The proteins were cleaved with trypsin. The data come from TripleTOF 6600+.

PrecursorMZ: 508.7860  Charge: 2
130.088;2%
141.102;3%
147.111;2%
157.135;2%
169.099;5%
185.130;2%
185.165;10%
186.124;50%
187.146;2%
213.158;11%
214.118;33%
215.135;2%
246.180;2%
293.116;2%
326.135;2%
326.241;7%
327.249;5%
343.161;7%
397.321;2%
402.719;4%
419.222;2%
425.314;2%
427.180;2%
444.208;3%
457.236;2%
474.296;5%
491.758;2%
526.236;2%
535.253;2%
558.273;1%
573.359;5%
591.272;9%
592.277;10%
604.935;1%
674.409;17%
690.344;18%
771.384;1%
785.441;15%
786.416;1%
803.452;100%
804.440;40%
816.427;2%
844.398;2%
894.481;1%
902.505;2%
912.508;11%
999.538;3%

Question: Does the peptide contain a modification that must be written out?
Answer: No.

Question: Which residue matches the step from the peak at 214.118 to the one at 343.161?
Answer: The interval measures 129.043 and matches glutamate (E), residue mass 129.043.

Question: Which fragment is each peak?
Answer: {"147.111": "y1 +K", "246.180": "y2 +V", "474.296": "y4 +DI", "573.359": "y5 +V", "674.409": "y6 +T", "803.452": "y7 +E", "214.118": "b2 +NV", "343.161": "b3 +E", "444.208": "b4 +T", "771.384": "b7 +VDI", "130.088": "y1-NH3", "785.441": "y7-H2O", "786.416": "y7-NH3", "326.135": "b3-NH3", "427.180": "b4-NH3", "186.124": "a2", "185.165": "internal IV-CO", "213.158": "internal IV"}

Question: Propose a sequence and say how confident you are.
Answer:
* NVETVDIVK (confidence 0.99)

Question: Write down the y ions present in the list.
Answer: y1, y2, y4, y5, y6 and y7.

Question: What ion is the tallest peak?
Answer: The signal at m/z 803.452 is annotated y7: the last 7 residues (ETVDIVK), charge 1+.